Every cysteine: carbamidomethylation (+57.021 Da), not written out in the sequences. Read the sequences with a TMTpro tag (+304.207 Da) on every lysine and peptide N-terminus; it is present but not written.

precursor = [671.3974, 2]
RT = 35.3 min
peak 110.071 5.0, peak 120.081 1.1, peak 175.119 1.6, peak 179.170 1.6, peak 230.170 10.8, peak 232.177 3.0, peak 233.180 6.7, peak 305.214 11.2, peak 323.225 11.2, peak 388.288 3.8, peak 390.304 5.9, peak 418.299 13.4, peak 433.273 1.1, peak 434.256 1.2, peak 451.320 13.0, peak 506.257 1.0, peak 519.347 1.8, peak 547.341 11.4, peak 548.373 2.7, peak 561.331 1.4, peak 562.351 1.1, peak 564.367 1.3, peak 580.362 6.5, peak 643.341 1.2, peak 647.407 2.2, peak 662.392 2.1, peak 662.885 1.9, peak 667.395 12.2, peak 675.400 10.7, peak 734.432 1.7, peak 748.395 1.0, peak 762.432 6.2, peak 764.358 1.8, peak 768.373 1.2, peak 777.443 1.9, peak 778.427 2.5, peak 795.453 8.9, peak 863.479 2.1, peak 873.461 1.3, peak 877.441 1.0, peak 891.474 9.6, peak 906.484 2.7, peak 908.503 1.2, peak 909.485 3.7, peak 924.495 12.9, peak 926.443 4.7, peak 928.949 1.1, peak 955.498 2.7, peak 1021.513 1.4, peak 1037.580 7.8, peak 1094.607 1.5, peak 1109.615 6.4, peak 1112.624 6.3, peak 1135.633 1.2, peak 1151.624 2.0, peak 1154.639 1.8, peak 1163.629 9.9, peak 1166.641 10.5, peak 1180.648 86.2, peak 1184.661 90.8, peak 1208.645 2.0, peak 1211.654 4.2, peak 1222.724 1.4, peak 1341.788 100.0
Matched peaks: 451.32 y1, 580.36 y2, 667.40 y3, 795.45 y5, 924.50 y6, 418.30 b1, 547.34 b2, 675.40 b4, 762.43 b5, 891.47 b6, 562.35 y2-18, 777.44 y5-18, 778.43 y5-17, 906.48 y6-18, 873.46 b6-18, 390.30 a1, 519.35 a2, 647.41 a4, 734.43 a5, 863.48 a6, 662.39 precursor-18^2+, 662.89 precursor-17^2+, 1341.79 precursor, 305.21 tag ion
Possible sequences:
* LEGASEK [0.40]
* LEGSAEK [0.35]
Precursor neutral mass: 1340.780 Da

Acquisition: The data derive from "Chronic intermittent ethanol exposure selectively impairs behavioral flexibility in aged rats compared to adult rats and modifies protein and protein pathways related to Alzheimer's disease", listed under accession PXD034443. The sample material stems from Rattus norvegicus. Experimental condition: material: hippocampus; time: aged (70 weeks old at start); tmt mix: ethanol gavage and water gavage rats; fraction: 23. The digest was prepared with trypsin. The mass spectrometer used for acquisition was Q Exactive HF.